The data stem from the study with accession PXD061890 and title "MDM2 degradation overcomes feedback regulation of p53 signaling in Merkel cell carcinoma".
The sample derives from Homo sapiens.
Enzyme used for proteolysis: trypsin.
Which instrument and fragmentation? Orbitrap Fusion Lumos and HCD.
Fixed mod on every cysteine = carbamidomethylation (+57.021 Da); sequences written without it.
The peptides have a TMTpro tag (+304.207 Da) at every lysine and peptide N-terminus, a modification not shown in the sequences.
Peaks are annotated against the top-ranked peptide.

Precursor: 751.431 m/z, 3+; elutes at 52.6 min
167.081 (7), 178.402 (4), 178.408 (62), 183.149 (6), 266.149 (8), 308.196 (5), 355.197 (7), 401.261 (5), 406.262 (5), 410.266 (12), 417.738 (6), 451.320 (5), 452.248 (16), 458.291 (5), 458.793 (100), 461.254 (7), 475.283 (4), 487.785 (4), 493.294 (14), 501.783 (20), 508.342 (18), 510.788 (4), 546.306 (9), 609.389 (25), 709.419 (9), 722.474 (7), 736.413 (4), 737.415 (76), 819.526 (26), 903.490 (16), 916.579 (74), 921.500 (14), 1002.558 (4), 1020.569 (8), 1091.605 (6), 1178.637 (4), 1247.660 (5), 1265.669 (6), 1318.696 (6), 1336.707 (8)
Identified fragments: 266.149 -> APP internal; 308.196 -> PPL internal; 355.197 -> PSVA internal; 401.261 -> y5-H2O 2+; 406.262 -> b1; 410.266 -> y5 2+; 451.320 -> y1; 458.793 -> y6 2+; 475.283 -> b2-H2O; 493.294 -> b2; 508.342 -> y2; 609.389 -> y3; 709.419 -> a4; 722.474 -> y4; 737.415 -> b4; 819.526 -> y5; 903.490 -> b6-H2O; 916.579 -> y6; 921.500 -> b6; 1002.558 -> b7-H2O; 1020.569 -> b7; 1091.605 -> b8; 1178.637 -> b9; 1247.660 -> b10-H2O; 1265.669 -> b10; 1318.696 -> b11-H2O; 1336.707 -> b11
Best candidate: TSPFPSVASSAPPLTGK
Estimated confidence: confident
Lower-ranked matches: nothing close
Monoisotopic mass: 2251.2709 Da
Explained intensity: 76%
Bond coverage: 14 of 16
Order not shown by the fragments: P3-F4, P5-S6